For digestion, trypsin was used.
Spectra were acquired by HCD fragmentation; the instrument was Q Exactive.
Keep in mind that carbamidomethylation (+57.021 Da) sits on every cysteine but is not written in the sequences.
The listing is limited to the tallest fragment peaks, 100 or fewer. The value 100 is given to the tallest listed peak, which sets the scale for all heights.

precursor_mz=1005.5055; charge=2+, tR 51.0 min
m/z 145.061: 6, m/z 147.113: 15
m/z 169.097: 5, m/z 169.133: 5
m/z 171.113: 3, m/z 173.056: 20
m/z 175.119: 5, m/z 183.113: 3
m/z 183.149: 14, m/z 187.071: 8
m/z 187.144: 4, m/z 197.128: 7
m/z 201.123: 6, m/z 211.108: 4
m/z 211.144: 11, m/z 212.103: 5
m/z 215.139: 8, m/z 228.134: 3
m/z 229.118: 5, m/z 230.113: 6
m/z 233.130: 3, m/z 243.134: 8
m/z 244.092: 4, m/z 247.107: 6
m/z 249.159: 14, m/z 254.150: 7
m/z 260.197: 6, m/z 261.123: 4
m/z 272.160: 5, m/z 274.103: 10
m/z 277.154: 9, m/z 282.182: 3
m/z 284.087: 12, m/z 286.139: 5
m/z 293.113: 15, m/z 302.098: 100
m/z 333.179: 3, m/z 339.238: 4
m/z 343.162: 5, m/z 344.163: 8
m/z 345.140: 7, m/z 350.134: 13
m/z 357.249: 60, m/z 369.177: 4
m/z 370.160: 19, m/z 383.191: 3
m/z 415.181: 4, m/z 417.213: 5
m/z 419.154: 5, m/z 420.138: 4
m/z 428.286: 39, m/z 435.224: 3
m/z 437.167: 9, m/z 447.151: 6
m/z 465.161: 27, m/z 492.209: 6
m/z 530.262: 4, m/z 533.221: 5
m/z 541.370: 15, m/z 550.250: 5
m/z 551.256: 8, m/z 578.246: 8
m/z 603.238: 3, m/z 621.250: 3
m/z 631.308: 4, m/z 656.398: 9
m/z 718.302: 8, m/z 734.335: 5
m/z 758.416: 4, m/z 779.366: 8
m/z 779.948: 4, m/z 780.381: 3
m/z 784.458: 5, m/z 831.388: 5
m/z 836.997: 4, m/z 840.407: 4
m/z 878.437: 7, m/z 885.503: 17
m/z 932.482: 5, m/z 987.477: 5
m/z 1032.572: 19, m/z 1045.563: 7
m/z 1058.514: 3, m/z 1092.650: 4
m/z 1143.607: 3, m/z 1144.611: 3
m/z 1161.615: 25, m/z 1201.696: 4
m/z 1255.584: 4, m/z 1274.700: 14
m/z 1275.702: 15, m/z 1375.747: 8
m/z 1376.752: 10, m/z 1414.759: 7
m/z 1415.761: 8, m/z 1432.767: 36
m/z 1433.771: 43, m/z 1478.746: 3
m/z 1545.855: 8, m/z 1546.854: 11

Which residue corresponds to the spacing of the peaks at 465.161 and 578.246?
A gap of 113.085 fits leucine or isoleucine (L/I), residue mass 113.084.

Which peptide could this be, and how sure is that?
DGEYLGTLEFTQN(+0.98)IAPIK
Confidence: 95%

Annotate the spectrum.
302.098 -> b_3, 357.249 -> y_3, 1433.771 -> y_13 M+1, 428.286 -> y_4, 1432.767 -> y_13, 465.161 -> b_4, 1161.615 -> y_10, 173.056 -> b_2, 1032.572 -> y_9, 885.503 -> y_8, 147.113 -> y_1, 1275.702 -> y_11 M+1, 541.370 -> y_5, 293.113 -> internal EY, 249.159 -> internal YL-CO, 1274.700 -> y_11, 183.149 -> internal PI-CO, 350.134 -> internal GEY, 284.087 -> b_3-H2O, 211.144 -> internal PI, 1546.854 -> y_14 M+1, 1376.752 -> y_12 M+1, 274.103 -> a_3, 277.154 -> internal YL, 656.398 -> y_6, 437.167 -> a_4, 215.139 -> internal TL, 578.246 -> b_5, 187.071 -> internal GE, 1545.855 -> y_14, 1375.747 -> y_12, 1415.761 -> y_13-H2O M+1, 718.302 -> b_7-H2O, 243.134 -> internal LE, 254.150 -> internal LGT-H2O, 1414.759 -> y_13-H2O, 345.140 -> internal TQN(+0.98), 197.128 -> internal TL-H2O, 145.061 -> a_2, 230.113 -> internal TQ, 447.151 -> b_4-H2O, 492.209 -> internal FTQN(+0.98), 260.197 -> y_2, 201.123 -> internal N(+0.98)I-CO, 550.250 -> a_5, 229.118 -> internal N(+0.98)I, 784.458 -> y_7, 169.097 -> internal AP, 212.103 -> internal TQ-H2O, 831.388 -> b_8-H2O, 272.160 -> internal LGT, 339.238 -> y_3-H2O, 244.092 -> internal QN(+0.98), 187.144 -> internal TL-CO, 1144.611 -> y_10-H2O M+1, 1143.607 -> y_10-H2O, 282.182 -> internal IAP, 435.224 -> internal YLGT, 171.113 -> internal LG

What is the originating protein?
PAC domain-containing protein (SAMN05660923_01359, A0A1H2X6M1, Tepidimicrobium xylanilyticum), residues 375 to 392.

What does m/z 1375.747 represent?
At m/z 1375.747: y_12, corresponding to the last 12 residues (TLEFTQNIAPIK), charge 1+.

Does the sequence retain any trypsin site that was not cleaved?
No, none.